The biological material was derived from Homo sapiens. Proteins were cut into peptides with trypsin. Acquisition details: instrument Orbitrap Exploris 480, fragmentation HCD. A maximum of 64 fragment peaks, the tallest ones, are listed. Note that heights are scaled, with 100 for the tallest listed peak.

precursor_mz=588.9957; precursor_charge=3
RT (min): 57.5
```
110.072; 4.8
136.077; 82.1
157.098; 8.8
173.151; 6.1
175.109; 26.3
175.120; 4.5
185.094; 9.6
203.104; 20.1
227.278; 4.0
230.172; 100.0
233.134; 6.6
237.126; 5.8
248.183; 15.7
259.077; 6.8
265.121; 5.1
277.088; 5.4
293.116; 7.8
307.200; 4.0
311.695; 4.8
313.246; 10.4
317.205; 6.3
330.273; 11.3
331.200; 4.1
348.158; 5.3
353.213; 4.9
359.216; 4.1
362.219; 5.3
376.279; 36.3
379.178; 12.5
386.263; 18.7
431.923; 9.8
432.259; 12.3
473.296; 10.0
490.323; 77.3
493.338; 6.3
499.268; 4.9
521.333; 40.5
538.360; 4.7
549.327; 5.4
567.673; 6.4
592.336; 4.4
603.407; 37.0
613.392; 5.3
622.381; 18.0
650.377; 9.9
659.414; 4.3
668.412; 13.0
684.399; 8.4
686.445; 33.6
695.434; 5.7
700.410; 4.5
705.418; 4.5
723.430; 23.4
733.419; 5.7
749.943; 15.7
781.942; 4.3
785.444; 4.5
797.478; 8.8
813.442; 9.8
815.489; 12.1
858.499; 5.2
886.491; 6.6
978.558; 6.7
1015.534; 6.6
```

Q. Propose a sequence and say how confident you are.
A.
#1 TTYK[TMT6plex]YEM[Oxidation]INK[TMT6plex] (secure)

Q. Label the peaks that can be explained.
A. 376.279 is y1, 490.323 is y2, 603.407 is y3, 700.410 is y7++, 781.942 is y8++, 203.104 is b2, 723.430 is b4, 362.219 is b4++, 886.491 is b5, 1015.534 is b6, 473.296 is y2-NH3, 686.445 is y4-CH4SO, 733.419 is y4-NH3, 815.489 is y5-CH4SO, 978.558 is y6-CH4SO, 668.412 is y7-CH4SO++, 749.943 is y8-CH4SO++, 185.094 is b2-H2O, 348.158 is b3-H2O, 705.418 is b4-H2O, 353.213 is b4-H2O++, 499.268 is b6-H2O++, 175.109 is a2, 695.434 is a4, 858.499 is a5, 237.126 is internal-TY-CO, 259.077 is internal-EM[Oxidation]-H2O, 265.121 is internal-TY, 277.088 is internal-EM[Oxidation], 293.116 is internal-YE, 493.338 is internal-YK[TMT6plex]-CO, 521.333 is internal-YK[TMT6plex], 622.381 is internal-TYK[TMT6plex], 650.377 is internal-K[TMT6plex]YE, 684.399 is internal-YK[TMT6plex]Y, 785.444 is internal-TYK[TMT6plex]Y, 813.442 is internal-YK[TMT6plex]YE, 136.077 is imm(Y), 230.172 is intact tag

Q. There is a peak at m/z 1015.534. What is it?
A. The peak at m/z 1015.534 is assigned to b6, which represents the first 6 residues (TTYKYE), charge 1+.

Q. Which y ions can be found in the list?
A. y1, y2, y3, y7 and y8.

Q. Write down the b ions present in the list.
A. b2, b4, b5 and b6.

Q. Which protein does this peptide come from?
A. Eukaryotic translation initiation factor 3 subunit L (EIF3L, Q9Y262), residues 353 to 362.